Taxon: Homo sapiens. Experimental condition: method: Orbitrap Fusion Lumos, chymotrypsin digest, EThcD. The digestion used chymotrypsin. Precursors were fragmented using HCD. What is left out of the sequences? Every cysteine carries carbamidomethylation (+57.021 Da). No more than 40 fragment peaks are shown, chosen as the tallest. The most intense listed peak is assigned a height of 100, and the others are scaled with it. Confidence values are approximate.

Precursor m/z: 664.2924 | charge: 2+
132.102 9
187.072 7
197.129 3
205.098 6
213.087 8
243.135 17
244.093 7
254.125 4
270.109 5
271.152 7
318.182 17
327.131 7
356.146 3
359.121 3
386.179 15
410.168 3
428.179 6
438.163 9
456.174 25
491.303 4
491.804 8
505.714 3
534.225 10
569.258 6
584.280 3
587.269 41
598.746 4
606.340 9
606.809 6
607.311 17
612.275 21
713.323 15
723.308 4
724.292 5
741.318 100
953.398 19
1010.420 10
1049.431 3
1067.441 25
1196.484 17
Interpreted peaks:
y1 132.102
GE internal 187.072
DP internal 213.087
y2-H2O 243.135
GGE internal 244.093
b2-NH3 254.125
PDG internal 270.109
b2 271.152
PDGG internal 327.131
PEE internal 356.146
DGGE internal 359.121
b3 386.179
PDGGE internal 456.174
b9²⁺ 505.714
b10²⁺ 534.225
y6-H2O 569.258
a5 584.280
y6 587.269
b11²⁺ 598.746
b5 612.275
a6 713.323
b6-H2O 723.308
b6-NH3 724.292
b6 741.318
b8 953.398
b9 1010.420
b10-H2O 1049.431
b10 1067.441
b11 1196.484
Peptide: NRDPEEPDGGEL, 99%
PTMs: none
Formula: C53H82N16O24
Mass error: +1.1 ppm
Bonds covered: 8 of 11
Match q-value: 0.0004
Protein match: Napsin-A (NAPSA, O96009)
Species: Homo sapiens
Residues whose order the peaks leave open: N1-R2, P4-E5, P7-D8